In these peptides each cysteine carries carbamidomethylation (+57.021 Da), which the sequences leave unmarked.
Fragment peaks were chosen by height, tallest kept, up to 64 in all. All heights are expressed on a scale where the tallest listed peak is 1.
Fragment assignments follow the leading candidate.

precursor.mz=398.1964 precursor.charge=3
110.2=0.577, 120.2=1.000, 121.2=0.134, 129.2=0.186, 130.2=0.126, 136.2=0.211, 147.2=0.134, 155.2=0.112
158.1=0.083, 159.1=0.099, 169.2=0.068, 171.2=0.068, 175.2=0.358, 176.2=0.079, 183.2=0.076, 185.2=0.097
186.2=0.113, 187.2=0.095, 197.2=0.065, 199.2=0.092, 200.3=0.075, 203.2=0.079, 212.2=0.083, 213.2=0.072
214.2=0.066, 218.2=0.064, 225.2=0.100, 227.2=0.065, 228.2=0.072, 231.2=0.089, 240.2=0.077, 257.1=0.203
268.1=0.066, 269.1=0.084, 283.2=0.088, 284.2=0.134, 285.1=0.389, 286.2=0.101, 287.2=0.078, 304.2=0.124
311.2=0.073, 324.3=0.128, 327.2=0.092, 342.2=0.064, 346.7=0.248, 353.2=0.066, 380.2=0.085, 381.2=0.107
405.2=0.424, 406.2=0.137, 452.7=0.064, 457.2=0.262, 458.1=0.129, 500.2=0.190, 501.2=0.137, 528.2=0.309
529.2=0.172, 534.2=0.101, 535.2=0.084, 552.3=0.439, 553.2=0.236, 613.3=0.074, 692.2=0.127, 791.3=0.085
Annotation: 120.2 imm. F, 110.2 imm. H, 552.3 y4, 405.2 y3, 285.1 b2, 175.2 y1, 528.2 b5 or y9²⁺, 457.2 b4, 257.1 a2, 406.2 y3+i, 304.2 y2, 158.1 y1-NH3, 203.2 y3²⁺, 342.2 b3
Putative IDs:
1) HFGDALFTER, very strong, 99%
Modifications: none; Chemical formula: C54H77N15O16; Precursor mass error: +0.1 ppm; Intensity explained: 46%; Bond coverage: 7 of 9; From protein: Uncharacterized protein (SPN3US_0005, G5DE98); Residues whose order the peaks leave open: H1-F2, A5-L6

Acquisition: Sample source (organism): Salmonella phage SPN3US. Conditions of this sample: material: cells; medium: M9CA medium with glucose. Digest: trypsin. Note that the instrument was Orbitrap Fusion Lumos. Low-resolution MS/MS; allow 0.5 m/z on fragment masses.